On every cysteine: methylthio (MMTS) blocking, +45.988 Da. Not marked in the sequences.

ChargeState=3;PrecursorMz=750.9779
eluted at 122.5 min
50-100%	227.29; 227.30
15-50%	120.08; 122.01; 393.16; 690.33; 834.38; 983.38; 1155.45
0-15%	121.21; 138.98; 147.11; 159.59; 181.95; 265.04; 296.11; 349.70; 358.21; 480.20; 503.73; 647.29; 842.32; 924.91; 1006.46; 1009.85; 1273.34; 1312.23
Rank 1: FPASAFVGNDCLCGSPLSPCK
Match confidence: very likely
Runners-up: none
Modifications: only the fixed ones; Theoretical neutral mass: 2249.9110 Da; Precursor error: +0.4 ppm; Bond coverage: 9 of 20; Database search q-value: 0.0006
Annotation: 120.08 imm. F, 147.11 y1, 296.11 y2, 393.16 y3, 480.20 y4, 690.33 y6, 834.38 y8, 983.38 y9, 1006.46 b10, 1155.45 b11

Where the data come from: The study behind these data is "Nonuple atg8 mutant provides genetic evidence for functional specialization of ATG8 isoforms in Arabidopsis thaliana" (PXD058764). The sample was obtained from Arabidopsis thaliana. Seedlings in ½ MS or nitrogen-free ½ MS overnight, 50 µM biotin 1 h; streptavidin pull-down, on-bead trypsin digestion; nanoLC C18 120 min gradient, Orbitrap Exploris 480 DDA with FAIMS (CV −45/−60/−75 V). The protein sample was treated with trypsin for digestion. The mass spectrometer used was Orbitrap Exploris 480, with HCD as the fragmentation method.